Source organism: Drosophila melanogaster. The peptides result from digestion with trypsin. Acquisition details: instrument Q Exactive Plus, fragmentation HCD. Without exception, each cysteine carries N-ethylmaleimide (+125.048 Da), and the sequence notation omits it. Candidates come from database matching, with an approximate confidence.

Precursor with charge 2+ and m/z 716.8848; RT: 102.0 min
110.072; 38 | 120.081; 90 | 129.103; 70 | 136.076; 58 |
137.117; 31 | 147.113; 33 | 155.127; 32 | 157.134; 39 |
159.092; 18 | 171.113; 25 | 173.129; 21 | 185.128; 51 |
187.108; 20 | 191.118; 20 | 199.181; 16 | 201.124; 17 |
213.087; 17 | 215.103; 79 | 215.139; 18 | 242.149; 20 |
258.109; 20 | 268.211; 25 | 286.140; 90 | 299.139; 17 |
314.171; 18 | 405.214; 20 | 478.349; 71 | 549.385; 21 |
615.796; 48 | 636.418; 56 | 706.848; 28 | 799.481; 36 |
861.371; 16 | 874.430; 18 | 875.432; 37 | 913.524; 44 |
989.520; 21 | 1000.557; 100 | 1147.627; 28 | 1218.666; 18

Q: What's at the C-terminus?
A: It is lysine (K).

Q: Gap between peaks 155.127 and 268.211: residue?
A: The gap comes to 113.084. The residue that fits is leucine or isoleucine (L/I), residue mass 113.084.

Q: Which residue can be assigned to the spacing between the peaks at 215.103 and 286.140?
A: gap=71.037; residue=alanine (A); residue mass=71.037

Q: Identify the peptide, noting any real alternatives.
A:
1. VDAFSNYSAPILK[+8.0142]	0.99

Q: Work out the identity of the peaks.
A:
| m/z | ion |
|---|---|
| 155.127 | y1 |
| 268.211 | y2 |
| 478.349 | y4 |
| 549.385 | y5 |
| 636.418 | y6 |
| 799.481 | y7 |
| 913.524 | y8 |
| 1000.557 | y9 |
| 1147.627 | y10 |
| 1218.666 | y11 |
| 215.103 | b2 |
| 286.140 | b3 |
| 137.117 | y1-H2O |
| 187.108 | a2 |
| 120.081 | immonium F |
| 136.076 | immonium Y |

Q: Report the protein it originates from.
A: LD47413p (CG6316, Q8SZY9), residues 439 to 451.